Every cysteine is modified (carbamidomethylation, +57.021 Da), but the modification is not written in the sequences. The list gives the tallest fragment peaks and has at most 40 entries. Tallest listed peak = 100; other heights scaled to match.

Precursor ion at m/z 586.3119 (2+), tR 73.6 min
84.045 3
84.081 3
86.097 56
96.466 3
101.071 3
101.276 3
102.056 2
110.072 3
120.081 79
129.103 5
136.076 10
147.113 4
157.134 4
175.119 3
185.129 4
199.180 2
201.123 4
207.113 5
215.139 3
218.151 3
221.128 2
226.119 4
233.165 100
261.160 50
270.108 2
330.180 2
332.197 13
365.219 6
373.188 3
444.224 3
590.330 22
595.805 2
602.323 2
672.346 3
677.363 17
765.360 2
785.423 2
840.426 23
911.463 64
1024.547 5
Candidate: FLAYSPQFAK, probability 99%
Monoisotopic mass: 1170.6073 Da | Share of listed intensity explained: 92% | Backbone bonds with an ion: 8 of 9 | Taxon: Pristionchus pacificus | Precursor neutral mass: 1170.609 Da | Order not shown by the fragments: P6-Q7
Marked peaks:
  233.165 a2
  120.081 imm F
  911.463 y8
  86.097 imm L/I
  261.160 b2
  840.426 y7
  590.330 y5
  677.363 y6
  332.197 b3
  136.076 imm Y
  365.219 y3
  129.103 y1-H2O
  1024.547 y9
  147.113 y1
  226.119 PQ internal
  157.134 LA-CO internal
  185.129 LA internal
  201.123 y2-NH3
  373.188 PQF internal
  444.224 PQFA internal
  84.081 imm K-NH3
  84.045 imm Q-NH3
  218.151 y2
  101.071 imm Q
  330.180 y6-H2O²⁺

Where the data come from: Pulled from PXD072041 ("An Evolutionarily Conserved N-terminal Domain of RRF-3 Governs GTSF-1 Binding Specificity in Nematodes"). Species listed for the study: Caenorhabditis briggsae and Pristionchus pacificus. Recorded for this sample: material: whole animals (gravid adults); genotype: wild type; treatment: IgG control (rabbit IgG); time: adult; extract: immunoprecipitation. enzyme=trypsin. Fragmentation was carried out by HCD, with Q Exactive Plus as the instrument.